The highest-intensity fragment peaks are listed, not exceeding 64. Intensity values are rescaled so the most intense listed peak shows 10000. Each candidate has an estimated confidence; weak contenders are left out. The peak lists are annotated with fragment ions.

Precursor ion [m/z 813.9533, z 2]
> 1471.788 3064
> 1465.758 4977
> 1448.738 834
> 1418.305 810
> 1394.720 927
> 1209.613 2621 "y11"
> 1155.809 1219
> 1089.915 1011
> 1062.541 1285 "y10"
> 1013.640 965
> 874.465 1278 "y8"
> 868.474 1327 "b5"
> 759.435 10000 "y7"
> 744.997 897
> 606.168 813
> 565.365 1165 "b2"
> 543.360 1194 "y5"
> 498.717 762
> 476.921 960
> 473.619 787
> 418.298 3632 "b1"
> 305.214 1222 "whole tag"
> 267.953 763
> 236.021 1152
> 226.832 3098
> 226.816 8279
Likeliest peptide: (tmtpro)-LFTSN(deam)SEAAILR (85%) / another sequence or form (15%)
PTMs: a TMTpro tag on the N-terminus and deamidation on N5
Molecular formula: C66[13C]7H120N16[15N]2O23
Share of listed intensity explained: 43%
Backbone bonds with an ion: 5 of 11
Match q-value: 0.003
Taxon: Bdellovibrio bacteriovorus
Order not fixed by the main ion series: T3-S4, S6-E7, A8-R12

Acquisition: Protease for the digest: trypsin. Spectra were acquired on Orbitrap Fusion Lumos.